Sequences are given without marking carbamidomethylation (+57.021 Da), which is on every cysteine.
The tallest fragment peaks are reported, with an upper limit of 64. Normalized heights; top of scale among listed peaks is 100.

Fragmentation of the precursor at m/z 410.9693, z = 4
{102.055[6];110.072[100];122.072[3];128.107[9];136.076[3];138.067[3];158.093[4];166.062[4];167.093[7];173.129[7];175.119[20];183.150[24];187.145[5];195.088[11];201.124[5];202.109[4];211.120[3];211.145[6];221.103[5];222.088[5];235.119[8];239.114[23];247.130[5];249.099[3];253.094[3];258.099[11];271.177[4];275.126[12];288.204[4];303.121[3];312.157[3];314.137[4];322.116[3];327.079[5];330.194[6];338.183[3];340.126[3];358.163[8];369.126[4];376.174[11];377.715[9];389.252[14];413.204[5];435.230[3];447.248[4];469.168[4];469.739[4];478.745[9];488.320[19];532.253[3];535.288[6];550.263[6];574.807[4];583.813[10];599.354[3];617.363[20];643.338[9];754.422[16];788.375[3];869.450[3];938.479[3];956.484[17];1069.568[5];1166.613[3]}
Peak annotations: imm(E) (102.06), imm(H) (110.07), y1-NH3 (158.09), a2 (173.13), y1 (175.12), internal-PI-CO (183.15), b2 (201.12), internal-TH-CO (211.12), internal-PI (211.15), internal-TH-H2O (221.10), internal-HP (235.12), internal-TH (239.11), internal-HH-CO (247.13), internal-DH (253.09), y2-NH3 (271.18), internal-HH (275.13), y2 (288.20), internal-SDH-H2O (322.12), b3 (338.18), internal-SDH (340.13), internal-THH-H2O (358.16), internal-THH (376.17), y6++ (377.72), y3 (389.25), internal-PISD (413.20), y7++ (435.23), internal-SDHE (469.17), y8-H2O++ (469.74), y8++ (478.75), y4 (488.32), y9++ (535.29), internal-PISDH (550.26), y10-H2O++ (574.81), y10++ (583.81), y5-H2O (599.35), y5 (617.36), y11-H2O++ (643.34), y6 (754.42), y7 (869.45), y8-H2O (938.48), y8 (956.48), y9 (1069.57), y10 (1166.61)
Top hit: VTHHPISDHEVTLR
Reliability: 99%
Monoisotopic mass: 1639.8431 Da; Mass error: +3.1 ppm; Cleavages seen: 12 of 13

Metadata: Organism of origin: Homo sapiens. Fragmentation = HCD.